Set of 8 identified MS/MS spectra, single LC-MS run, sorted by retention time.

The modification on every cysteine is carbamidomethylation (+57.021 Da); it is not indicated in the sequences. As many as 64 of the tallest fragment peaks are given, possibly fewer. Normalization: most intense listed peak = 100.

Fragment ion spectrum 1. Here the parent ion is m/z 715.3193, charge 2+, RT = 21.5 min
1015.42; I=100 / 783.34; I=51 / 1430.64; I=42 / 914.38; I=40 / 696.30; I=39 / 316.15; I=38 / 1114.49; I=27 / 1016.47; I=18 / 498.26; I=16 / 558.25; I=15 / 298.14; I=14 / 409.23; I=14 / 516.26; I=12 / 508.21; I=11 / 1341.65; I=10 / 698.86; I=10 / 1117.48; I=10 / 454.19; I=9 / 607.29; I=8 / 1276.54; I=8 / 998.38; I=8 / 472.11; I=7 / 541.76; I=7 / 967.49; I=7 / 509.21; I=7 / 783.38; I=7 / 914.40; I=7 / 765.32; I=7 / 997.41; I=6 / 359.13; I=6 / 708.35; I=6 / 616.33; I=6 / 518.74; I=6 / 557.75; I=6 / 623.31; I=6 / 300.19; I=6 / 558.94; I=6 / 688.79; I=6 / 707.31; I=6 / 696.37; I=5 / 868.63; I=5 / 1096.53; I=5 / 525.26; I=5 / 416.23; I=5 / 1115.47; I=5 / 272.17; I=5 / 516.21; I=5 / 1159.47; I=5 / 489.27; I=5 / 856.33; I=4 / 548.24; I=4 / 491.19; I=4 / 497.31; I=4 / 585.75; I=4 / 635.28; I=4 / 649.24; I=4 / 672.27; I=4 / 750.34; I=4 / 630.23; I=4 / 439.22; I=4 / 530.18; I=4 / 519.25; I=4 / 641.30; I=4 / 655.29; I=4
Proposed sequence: DTVVTMSGDDHPR (near certain, 99%)
Modifications: none
Order not shown by the fragments: D1-T2, G8-D10, P12-R13
Assignments:
y2: 272.17
y3: 409.23
y6: 696.30
y7: 783.34
y8: 914.38
y9: 1015.42
y9 2+: 508.21
y10: 1114.49
y10 2+: 557.75
y11 2+: 607.29
b3: 316.15
b5: 516.26
y7-H2O: 765.32
y9-H2O: 997.41
y9-NH3: 998.38
b3-H2O: 298.14
b5-H2O: 498.26
int TVV: 300.19

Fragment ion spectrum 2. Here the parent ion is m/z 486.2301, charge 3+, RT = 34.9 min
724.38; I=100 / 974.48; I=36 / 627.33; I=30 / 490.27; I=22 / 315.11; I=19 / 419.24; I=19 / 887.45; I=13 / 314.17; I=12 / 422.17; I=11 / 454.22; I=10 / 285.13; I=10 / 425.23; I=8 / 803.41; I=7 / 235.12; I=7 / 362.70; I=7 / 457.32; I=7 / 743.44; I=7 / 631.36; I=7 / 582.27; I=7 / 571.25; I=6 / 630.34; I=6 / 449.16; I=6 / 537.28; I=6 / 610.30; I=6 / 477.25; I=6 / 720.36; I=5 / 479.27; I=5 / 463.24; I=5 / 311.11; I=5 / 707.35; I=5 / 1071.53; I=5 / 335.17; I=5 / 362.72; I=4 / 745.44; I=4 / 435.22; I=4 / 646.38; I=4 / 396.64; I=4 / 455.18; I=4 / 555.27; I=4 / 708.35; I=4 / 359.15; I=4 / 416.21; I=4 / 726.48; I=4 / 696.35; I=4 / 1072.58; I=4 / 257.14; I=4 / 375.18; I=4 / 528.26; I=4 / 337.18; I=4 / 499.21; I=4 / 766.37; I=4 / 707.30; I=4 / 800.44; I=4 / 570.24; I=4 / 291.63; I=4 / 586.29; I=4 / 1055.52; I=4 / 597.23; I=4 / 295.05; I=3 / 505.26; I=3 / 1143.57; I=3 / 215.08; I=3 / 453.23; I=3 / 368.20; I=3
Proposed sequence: CGPAPSYPHAFPR (near certain, 99%)
Modifications: only the fixed ones
Order not shown by the fragments: C1-P3, F11-R13
Assignments:
y3: 419.24
y4: 490.27
y5: 627.33
y5 2+: 314.17
y6: 724.38
y6 2+: 362.70
y7: 887.45
y8: 974.48
y9: 1071.53
b3: 315.11
b6: 570.24
y5-NH3: 610.30
y6-NH3: 707.35
int PH: 235.12

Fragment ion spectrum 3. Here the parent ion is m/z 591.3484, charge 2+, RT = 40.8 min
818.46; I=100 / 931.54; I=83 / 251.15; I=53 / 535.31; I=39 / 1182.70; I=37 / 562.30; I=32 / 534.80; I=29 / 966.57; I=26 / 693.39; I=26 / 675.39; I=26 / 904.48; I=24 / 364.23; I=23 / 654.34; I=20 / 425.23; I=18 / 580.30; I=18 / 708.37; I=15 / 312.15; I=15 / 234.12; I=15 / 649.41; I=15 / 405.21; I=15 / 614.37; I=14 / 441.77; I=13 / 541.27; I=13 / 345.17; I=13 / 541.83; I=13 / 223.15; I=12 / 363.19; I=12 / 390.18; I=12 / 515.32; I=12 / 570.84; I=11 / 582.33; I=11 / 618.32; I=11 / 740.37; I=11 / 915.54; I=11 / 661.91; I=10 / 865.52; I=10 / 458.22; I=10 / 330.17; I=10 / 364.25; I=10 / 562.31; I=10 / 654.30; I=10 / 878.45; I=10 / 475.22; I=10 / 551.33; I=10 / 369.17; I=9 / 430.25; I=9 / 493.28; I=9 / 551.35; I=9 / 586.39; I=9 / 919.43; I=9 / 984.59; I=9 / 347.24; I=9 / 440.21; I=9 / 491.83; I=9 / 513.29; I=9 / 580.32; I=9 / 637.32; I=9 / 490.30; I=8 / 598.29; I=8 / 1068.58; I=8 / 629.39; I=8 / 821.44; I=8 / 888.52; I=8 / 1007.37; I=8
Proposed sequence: LHLESIQTLK (near certain, 99%)
Modifications: none
Order not shown by the fragments: T8-K10
Assignments:
y7: 818.46
y8: 931.54
y9 2+: 534.80
b2: 251.15
b3: 364.23
b4: 493.28
b5: 580.30
b6: 693.39
b7: 821.44
b5-H2O: 562.30
b6-H2O: 675.39
b8-H2O: 904.48
a2: 223.15
int LES-H2O: 312.15
int LES: 330.17
int ESIQ: 458.22

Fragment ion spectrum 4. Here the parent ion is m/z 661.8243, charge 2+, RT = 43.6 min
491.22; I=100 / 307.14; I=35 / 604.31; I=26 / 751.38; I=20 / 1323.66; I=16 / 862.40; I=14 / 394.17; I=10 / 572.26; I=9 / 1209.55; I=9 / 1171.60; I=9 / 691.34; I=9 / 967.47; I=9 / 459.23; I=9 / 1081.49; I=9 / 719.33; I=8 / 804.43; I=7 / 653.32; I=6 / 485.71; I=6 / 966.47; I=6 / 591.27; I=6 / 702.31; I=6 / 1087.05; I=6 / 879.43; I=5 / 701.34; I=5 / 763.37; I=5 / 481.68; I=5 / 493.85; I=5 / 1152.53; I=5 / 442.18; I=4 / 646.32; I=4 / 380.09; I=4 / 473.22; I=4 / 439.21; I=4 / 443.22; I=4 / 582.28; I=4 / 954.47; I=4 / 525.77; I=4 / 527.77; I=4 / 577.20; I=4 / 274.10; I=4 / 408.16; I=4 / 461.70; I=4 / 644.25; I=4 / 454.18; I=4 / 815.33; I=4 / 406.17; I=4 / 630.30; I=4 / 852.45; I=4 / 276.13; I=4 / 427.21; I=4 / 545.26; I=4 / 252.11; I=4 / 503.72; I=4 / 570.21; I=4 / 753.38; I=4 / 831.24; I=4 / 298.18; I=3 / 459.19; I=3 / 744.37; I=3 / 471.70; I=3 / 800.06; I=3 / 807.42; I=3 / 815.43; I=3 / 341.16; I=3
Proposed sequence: LGADSQFIPSCK (near certain, 99%)
Modifications: only the fixed ones
Order not shown by the fragments: C11-K12
Assignments:
y2: 307.14
y3: 394.17
y4: 491.22
y5: 604.31
y6: 751.38
y7: 879.43
y8: 966.47
y9: 1081.49
y10: 1152.53
y11: 1209.55
b6: 572.26
b7: 719.33
y4-H2O: 473.22
y7-NH3: 862.40
b7-NH3: 702.31
a7: 691.34
precursor-NH3 2+: 653.32
int ADS: 274.10
int QF: 276.13

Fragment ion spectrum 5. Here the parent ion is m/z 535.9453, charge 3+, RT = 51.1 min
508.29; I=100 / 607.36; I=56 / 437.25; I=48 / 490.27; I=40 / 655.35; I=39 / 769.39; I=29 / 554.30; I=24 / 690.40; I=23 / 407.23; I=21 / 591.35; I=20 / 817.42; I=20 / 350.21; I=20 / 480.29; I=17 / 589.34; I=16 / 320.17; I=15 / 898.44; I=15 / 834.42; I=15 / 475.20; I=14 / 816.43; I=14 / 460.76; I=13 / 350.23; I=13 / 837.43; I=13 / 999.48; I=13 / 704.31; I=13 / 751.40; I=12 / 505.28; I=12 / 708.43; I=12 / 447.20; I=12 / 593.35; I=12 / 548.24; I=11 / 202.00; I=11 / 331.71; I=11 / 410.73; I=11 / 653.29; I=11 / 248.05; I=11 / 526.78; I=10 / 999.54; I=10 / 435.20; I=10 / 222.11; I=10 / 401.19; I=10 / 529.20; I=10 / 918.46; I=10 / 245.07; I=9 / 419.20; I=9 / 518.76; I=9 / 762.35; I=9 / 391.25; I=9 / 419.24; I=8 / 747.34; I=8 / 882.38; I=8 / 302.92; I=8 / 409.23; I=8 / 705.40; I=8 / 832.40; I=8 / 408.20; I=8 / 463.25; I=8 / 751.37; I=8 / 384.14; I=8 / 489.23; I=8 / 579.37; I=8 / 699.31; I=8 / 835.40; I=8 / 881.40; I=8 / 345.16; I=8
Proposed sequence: VHLSAVTENTFLM(ox)K (near certain, 98%)
Modifications: oxidation on M13
Order not shown by the fragments: V1-L3, L12-K14
Assignments:
y3: 407.23
y4: 554.30
y5: 655.35
y6: 769.39
y7: 898.44
y8: 999.48
b3: 350.21
b4: 437.25
b5: 508.29
b6: 607.36
b8: 837.43
b10 2+: 526.78
y5-CH4SO: 591.35
y6-H2O: 751.37
y7-NH3: 881.40
b4-H2O: 419.24
b5-H2O: 490.27
b6-H2O: 589.34
b7-H2O: 690.40
a5: 480.29
int FLM(ox): 408.20

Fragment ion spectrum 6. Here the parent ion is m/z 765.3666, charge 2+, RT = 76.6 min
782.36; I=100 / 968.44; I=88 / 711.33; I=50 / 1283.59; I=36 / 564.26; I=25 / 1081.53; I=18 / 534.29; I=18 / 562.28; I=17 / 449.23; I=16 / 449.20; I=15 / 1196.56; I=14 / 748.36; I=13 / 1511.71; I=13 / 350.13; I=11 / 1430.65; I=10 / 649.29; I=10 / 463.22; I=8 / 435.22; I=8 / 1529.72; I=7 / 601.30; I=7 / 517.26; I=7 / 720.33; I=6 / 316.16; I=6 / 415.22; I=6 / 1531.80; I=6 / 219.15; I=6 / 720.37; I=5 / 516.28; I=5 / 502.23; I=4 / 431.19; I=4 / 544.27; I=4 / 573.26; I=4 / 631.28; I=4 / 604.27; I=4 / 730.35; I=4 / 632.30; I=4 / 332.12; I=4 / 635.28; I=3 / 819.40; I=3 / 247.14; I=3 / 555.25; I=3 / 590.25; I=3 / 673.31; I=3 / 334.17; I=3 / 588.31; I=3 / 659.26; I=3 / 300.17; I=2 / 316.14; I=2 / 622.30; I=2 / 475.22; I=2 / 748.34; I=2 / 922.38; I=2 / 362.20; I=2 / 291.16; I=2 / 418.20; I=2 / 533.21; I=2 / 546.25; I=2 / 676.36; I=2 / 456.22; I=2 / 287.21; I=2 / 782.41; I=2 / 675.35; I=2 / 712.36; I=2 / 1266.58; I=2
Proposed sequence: VFSDLWAFDSASGK (near certain, 99%)
Modifications: none
Order not shown by the fragments: S12-K14
Assignments:
y3: 291.16
y4: 362.20
y5: 449.23
y6: 564.26
y7: 711.33
y8: 782.36
y9: 968.44
y10: 1081.53
y11: 1196.56
y12: 1283.59
y13: 1430.65
b2: 247.14
b3: 334.17
b4: 449.20
b5: 562.28
b6: 748.36
b7: 819.40
y6-H2O: 546.25
b4-H2O: 431.19
b5-H2O: 544.27
b6-H2O: 730.35
a2: 219.15
a5: 534.29
precursor: 1529.72
int LW: 300.17
int FSD-H2O: 332.12
int FSD: 350.13
int FSDL: 463.22
int SDLW: 502.23

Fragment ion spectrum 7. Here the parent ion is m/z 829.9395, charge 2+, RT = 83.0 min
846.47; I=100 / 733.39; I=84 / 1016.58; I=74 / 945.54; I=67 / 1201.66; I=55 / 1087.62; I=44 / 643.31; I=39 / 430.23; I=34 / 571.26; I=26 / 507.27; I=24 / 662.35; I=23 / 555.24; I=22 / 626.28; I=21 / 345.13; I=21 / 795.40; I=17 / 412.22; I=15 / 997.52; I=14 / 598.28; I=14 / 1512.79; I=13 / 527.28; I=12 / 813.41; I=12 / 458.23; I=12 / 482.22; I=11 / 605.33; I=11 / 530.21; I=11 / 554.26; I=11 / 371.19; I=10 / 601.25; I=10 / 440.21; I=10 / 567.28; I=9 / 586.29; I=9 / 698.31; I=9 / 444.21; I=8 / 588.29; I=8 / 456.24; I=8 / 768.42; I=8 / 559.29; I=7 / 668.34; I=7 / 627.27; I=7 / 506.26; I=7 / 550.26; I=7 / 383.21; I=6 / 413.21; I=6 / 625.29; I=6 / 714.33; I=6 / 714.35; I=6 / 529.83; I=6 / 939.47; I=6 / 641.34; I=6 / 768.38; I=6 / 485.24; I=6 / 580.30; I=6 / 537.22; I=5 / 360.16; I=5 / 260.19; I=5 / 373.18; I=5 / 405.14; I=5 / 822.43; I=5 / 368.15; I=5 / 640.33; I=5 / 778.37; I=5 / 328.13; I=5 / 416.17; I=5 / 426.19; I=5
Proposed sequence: GATDINAAVLAGVDMIK (near certain, 99%)
Modifications: none
Order not shown by the fragments: G1-D4, D14-M15
Assignments:
y2: 260.19
y4: 506.26
y5: 605.33
y6: 662.35
y7: 733.39
y8: 846.47
y9: 945.54
y10: 1016.58
y11: 1087.62
y12: 1201.66
b4: 345.13
b5: 458.23
b7: 643.31
b8: 714.35
b9: 813.41
b11: 997.52
b16: 1512.79
b5-H2O: 440.21
b6-H2O: 554.26
b6-NH3: 555.24
b7-H2O: 625.29
b7-NH3: 626.28
b9-H2O: 795.40
a5: 430.23
int TDIN: 444.21

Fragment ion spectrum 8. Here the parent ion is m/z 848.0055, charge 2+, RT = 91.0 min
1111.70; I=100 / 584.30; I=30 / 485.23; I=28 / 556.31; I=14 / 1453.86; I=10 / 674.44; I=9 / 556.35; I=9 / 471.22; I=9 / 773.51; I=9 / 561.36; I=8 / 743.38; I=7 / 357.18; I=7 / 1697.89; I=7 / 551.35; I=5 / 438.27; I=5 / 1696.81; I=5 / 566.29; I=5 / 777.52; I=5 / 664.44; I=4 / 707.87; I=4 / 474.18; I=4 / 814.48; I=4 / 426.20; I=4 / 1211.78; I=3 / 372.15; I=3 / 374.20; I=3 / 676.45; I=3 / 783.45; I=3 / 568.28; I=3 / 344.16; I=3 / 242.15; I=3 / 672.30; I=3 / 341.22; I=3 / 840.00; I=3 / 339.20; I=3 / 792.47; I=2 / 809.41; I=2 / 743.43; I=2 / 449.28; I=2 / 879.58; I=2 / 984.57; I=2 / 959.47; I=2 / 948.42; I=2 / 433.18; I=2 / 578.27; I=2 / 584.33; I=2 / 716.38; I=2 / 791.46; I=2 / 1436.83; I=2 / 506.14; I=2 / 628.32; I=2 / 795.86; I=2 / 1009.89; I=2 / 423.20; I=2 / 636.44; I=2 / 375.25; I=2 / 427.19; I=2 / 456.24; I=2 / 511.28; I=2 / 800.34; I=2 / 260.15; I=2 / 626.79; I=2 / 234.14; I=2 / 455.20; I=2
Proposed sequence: IQDQVPQLVLLLTSK (near certain, 99%)
Modifications: none
Order not shown by the fragments: P6-Q7, L11-T13, S14-K15
Assignments:
y2: 234.14
y5: 561.36
y6: 674.44
y7: 773.51
y10: 1111.70
y10 2+: 556.35
y13: 1453.86
y14 2+: 791.46
b2: 242.15
b3: 357.18
b4: 485.23
b5: 584.30
b7: 809.41
y13-NH3: 1436.83
b5-H2O: 566.29
a5: 556.31
int PQL: 339.20
int QDQ: 372.15
int VPQL: 438.27
int QDQV: 471.22
int PQLVL: 551.35
int PQLVLL: 664.44

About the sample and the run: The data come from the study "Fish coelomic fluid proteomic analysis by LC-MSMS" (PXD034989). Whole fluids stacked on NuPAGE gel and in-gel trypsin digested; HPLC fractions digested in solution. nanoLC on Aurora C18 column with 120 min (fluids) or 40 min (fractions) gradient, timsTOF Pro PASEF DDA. Peptides were generated by digestion with trypsin. The instrument used was timsTOF Pro.